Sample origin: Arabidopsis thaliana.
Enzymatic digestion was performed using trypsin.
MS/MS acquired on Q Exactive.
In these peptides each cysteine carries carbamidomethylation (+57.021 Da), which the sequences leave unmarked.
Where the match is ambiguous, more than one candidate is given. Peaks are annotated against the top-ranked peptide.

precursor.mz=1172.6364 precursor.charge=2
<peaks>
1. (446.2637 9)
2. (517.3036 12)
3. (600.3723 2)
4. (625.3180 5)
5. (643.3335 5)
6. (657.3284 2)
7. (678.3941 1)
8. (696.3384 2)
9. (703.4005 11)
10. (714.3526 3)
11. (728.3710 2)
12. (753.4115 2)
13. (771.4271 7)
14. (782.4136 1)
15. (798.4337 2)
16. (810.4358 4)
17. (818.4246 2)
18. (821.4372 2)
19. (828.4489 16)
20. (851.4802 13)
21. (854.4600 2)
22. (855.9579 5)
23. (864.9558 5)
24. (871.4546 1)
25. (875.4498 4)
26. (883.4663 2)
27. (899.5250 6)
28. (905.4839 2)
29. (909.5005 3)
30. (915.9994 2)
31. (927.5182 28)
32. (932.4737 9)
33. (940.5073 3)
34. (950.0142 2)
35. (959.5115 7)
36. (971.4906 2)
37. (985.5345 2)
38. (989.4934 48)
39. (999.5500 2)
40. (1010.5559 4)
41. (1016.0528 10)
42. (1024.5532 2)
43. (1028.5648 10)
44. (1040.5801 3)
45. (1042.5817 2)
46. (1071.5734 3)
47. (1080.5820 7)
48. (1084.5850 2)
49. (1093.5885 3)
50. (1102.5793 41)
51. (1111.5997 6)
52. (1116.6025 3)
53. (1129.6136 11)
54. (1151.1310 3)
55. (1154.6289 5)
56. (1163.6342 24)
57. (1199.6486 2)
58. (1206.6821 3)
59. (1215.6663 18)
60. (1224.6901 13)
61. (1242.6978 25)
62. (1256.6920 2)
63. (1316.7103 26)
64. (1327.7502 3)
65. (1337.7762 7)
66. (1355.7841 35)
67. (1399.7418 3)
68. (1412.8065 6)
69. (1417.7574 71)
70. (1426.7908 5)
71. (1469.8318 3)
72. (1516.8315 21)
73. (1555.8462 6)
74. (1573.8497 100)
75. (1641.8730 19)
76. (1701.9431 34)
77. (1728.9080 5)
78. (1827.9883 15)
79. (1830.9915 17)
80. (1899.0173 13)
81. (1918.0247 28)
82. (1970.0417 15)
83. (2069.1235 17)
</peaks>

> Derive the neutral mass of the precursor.
The neutral mass is 2343.258 Da, from (m/z − 1.00728) × 2.

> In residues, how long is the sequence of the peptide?
Its length is 24 residues.

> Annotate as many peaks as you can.
y4+ 446.2637; y5+ +A 517.3036; y7+ +SV 703.4005; y8+ +D 818.4246; y9+ +G 875.4498; y10+ +G 932.4737; y11+ +G 989.4934; y12+ +I 1102.5793; y13+ +I 1215.6663; y14+ +T 1316.7103; y15+ +T 1417.7574; y16+ +V 1516.8315; y17+ +G 1573.8497; y18+ +K 1701.9431; y18++ 851.4802; y19+ +E 1830.9915; y19++ 915.9994; y20+ +S 1918.0247; y20++ 959.5115; y21++ +L 1016.0528; y22++ +E 1080.5820; b6+ 643.3335; b7+ +K 771.4271; b8+ +G 828.4489; b9+ +V 927.5182; b10+ +T 1028.5648; b11+ +T 1129.6136; b12+ +I 1242.6978; b13+ +I 1355.7841; b13++ 678.3941; b14+ +G 1412.8065; b15+ +G 1469.8318; b17+ +GD 1641.8730; b17++ 821.4372; b18+ +S 1728.9080; b18++ 864.9558; b19+ +V 1827.9883; b20+ +A 1899.0173; b20++ 950.0142; b21+ +A 1970.0417; b21++ 985.5345; b22+ +V 2069.1235; y11-H2O+ 971.4906; y15-H2O+ 1399.7418; y17-H2O+ 1555.8462; y22-H2O++ 1071.5734; b6-H2O+ 625.3180; b7-H2O+ 753.4115; b8-H2O+ 810.4358; b9-H2O+ 909.5005; b10-H2O+ 1010.5559; b11-H2O+ 1111.5997; b12-H2O+ 1224.6901; b13-H2O+ 1337.7762; b18-H2O++ 855.9579; b19-H2O++ 905.4839; a9+ 899.5250; precursor-H2O++ 1163.6342

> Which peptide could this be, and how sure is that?
LAELSEKGVTTIIGGGDSVAAVEK
Posterior probability: 0.99
Close rivals: n/a

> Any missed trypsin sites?
The peptide has 1, after K7.

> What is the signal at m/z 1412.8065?
m/z 1412.8065 is identified as b14+, representing the first 14 residues (LAELSEKGVTTIIG), charge 1+.